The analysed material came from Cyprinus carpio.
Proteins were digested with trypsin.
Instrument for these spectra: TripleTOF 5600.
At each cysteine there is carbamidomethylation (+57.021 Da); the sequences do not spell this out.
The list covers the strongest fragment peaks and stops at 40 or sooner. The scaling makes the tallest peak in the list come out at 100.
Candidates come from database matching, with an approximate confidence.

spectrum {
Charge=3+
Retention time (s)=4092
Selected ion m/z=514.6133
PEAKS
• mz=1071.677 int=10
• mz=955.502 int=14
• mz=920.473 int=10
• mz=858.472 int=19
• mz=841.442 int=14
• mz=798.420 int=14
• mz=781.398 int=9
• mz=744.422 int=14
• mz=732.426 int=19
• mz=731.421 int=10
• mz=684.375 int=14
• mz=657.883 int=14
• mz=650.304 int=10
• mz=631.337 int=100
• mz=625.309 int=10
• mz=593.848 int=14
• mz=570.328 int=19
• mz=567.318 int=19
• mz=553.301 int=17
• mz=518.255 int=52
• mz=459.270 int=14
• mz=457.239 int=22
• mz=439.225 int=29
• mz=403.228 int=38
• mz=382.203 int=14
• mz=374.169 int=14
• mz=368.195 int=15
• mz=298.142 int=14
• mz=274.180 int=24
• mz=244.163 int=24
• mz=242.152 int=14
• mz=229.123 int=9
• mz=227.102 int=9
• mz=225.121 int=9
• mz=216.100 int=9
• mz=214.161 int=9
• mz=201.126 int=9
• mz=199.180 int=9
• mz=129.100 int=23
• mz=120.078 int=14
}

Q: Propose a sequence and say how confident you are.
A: QITNINNLLDEVR
ID confidence: 0.99

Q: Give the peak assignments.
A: internal TN (216.100); b2-17 (225.121); b2 (242.152); y3 (403.228); b4-18 (439.225); b4 (457.239); y4 (518.255); b5-17 (553.301); b5 (570.328); y5 (631.337); b6 (684.375); y6 (744.422); b7-17 (781.398); b7 (798.420); y7-17 (841.442); y7 (858.472); y8-17 (955.502)

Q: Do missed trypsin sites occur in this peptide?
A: Missed cleavages: none.

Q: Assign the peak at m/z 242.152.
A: Identity of m/z 242.152: b2 - the first 2 residues (QI), charge 1+.

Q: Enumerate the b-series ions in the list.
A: b2, b4, b5, b6 and b7.